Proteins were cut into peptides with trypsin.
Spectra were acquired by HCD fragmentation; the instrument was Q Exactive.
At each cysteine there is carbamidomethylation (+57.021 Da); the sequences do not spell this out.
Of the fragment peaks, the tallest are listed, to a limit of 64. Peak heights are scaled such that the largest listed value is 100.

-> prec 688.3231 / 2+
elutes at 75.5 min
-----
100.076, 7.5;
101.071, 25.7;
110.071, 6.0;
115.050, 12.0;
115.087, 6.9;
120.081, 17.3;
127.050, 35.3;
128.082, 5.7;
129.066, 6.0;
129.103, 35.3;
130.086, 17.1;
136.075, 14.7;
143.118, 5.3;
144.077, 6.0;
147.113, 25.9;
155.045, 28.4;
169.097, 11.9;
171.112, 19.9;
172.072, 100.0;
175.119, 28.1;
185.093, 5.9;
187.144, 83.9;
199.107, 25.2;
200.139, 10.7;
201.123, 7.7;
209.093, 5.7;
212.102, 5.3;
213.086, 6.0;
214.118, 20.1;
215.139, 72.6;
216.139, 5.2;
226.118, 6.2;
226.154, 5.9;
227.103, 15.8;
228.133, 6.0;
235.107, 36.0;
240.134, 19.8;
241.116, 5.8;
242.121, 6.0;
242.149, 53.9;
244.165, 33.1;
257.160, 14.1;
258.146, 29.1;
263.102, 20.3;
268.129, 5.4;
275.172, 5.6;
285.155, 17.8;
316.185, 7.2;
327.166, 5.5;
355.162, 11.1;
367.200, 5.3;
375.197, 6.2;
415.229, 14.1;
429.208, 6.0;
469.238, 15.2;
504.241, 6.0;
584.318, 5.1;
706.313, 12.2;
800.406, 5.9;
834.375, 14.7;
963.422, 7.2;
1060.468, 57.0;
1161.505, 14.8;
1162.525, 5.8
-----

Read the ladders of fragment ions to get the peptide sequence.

Precursor at m/z 688.3231 and 2+, hence neutral mass 1374.632 Da.

Reading from the C-terminal end, the y series starts at water plus a proton (19.018):
y1 175.119: +156.101 = R
y3 375.197: +200.078 = a gap, perhaps A + E
y4 504.241: +129.044 = E
y? 706.313: +202.072 = a gap, perhaps A + M, or D + S
y? 834.375: +128.062 = Q
y? 963.422: +129.047 = E
y? 1060.468: +97.046 = P
y? 1161.505: +101.037 = T
Last y ion to MH+: 214.13 = a gap, perhaps L/I + T

The b series goes from the N-terminus, and its starting value is a proton (1.007):
b2 215.139: +214.132 = a gap, perhaps L/I + T
b3 316.185: +101.046 = T

Combined: [gap 214.132]TPEQ[gap 202.072]E[gap 200.078]R. These steps give only the mass of each gap.

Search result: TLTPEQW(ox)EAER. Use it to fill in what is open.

- TL: calculated 214.132, observed 214.132
- W(ox): calculated 202.074, observed 202.072
- AE: calculated 200.080, observed 200.078
The whole peptide comes to 1374.642 Da, against 1374.632 measured.

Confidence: probable, 90%
Marked peaks: 187.144: a2 | 215.139: b2 | 1060.468: y8 | 175.119: y1 | 101.071: immonium Q | 1161.505: y9 | 834.375: y6 | 706.313: y5 | 355.162: int PEQ | 963.422: y7 | 316.185: b3 | 375.197: y3 | 504.241: y4